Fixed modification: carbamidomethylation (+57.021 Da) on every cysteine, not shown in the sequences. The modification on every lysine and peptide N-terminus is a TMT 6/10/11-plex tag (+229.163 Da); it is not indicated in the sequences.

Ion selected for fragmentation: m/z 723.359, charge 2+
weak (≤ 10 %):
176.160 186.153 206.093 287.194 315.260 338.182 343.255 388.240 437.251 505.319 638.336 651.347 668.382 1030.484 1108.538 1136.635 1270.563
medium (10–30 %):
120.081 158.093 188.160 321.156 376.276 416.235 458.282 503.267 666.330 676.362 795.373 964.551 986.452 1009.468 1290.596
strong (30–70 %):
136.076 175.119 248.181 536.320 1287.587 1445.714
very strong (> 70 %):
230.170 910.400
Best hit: GESYEDVVYR
Estimated confidence: 99%
Not ruled out: none
PTMs: only the fixed ones | Monoisotopic mass: 1444.7037 Da | Intensity explained: 68% | Backbone bonds with an ion: 9 of 9 | Stretches of unproven order: none
Annotation: 230.170 = whole tag | 910.400 = b6+ | 175.119 = y1+ | 1445.714 = p+ | 536.320 = y4+ | 136.076 = imm Y | 321.156 = y2-NH3+ | 1009.468 = b7+ | 158.093 = y1-NH3+ | 666.330 = b4+ | 416.235 = b2+ | 503.267 = b3+ | 795.373 = b5+ | 287.194 = b1+ | 1030.484 = y8+ | 388.240 = a2+ | 651.347 = y5+ | 437.251 = y3+ | 338.182 = y2+ | 638.336 = a4+ | 1108.538 = b8+

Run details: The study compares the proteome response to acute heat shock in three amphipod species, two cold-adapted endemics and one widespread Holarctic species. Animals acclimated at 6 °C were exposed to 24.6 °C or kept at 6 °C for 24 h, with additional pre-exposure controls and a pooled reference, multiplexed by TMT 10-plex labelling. The sample: organism: Eulimnogammarus cyaneus; material: whole body; mixed conditions: heat shock (24.6 °C, 24 h), control 6 °C before and after exposition, pooled reference. Protein cleavage by trypsin. The mass spectrometer used for acquisition was Q Exactive. Fragments with a clear isotope pattern were recalculated as singly charged ions.